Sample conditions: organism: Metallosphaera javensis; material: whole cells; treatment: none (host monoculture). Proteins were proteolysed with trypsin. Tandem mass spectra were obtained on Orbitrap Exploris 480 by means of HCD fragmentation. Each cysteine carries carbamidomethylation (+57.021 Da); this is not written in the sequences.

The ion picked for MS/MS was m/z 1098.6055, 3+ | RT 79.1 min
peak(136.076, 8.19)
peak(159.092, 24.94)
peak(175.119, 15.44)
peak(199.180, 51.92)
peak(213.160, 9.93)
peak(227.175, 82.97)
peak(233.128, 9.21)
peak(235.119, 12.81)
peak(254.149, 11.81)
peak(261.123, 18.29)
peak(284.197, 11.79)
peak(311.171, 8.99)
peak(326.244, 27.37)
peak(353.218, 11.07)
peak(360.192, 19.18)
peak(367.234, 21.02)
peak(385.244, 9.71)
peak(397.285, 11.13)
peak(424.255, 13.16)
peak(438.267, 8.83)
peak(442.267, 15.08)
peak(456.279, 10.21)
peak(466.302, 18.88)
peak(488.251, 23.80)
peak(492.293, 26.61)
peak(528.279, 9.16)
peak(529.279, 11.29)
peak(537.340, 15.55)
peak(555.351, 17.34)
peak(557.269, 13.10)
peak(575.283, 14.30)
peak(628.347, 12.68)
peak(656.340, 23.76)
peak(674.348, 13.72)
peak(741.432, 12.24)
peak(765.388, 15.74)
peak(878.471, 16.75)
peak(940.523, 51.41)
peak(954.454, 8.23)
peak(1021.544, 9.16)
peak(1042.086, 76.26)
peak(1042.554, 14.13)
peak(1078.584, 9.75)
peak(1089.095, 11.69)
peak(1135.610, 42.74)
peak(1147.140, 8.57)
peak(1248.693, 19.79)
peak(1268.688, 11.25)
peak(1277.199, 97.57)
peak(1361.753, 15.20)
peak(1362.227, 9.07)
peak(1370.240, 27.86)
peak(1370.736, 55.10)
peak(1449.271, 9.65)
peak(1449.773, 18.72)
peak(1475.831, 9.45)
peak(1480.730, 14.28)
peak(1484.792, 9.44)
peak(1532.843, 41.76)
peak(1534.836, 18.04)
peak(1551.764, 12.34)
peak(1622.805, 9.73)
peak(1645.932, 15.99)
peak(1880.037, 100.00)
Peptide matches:
* ILVASAWPYVQSVPHLGNLIGSILSADVFAR (0.99)
PTMs: none | Elemental formula: C154H241N39O41 | Monoisotopic mass: 3292.7972 Da | Precursor error: -0.8 ppm | Intensity explained: 74% | Bonds covered: 17 of 30 | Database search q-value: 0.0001 | Neutral mass: 3292.795 Da | Order not shown by the fragments: S5-A6, P8-Y9, V10-V13, P14-H15, N18-L19, S22-I23, S25-D27, V28-A30
Peak identities:
mz,ion
175.119,y1
492.293,y4
765.388,y7
878.471,y8
1078.584,y10
1135.610,y11
1248.693,y12
1475.831,y14
1532.843,y15
1645.932,y16
1880.037,y18
940.523,y18^2
1147.140,y22^2
1277.199,y24^2
1370.240,y25^2
1449.271,y27^2
1484.792,y28^2
227.175,b2
326.244,b3
397.285,b4
555.351,b6
741.432,b7
1089.095,y21-NH3^2
1268.688,y24-NH3^2
466.302,b5-H2O
537.340,b6-H2O
199.180,a2
213.160,LV internal
233.128,PY-CO internal
235.119,PH internal
261.123,PY internal
284.197,LVA internal
360.192,PYV internal
385.244,ILSA internal
488.251,PYVQ internal
575.283,PYVQS internal
674.348,PYVQSV internal
136.076,Imm-Y
159.092,Imm-W
1370.736,y25^2 isotope
1449.773,y27^2 isotope
Likely also present: ELGLYAAGQDLLSDSFSGNLK/2 at m/z 1099.55, with y9 954.454, y14 1480.730, y15 1551.764, y16 1622.805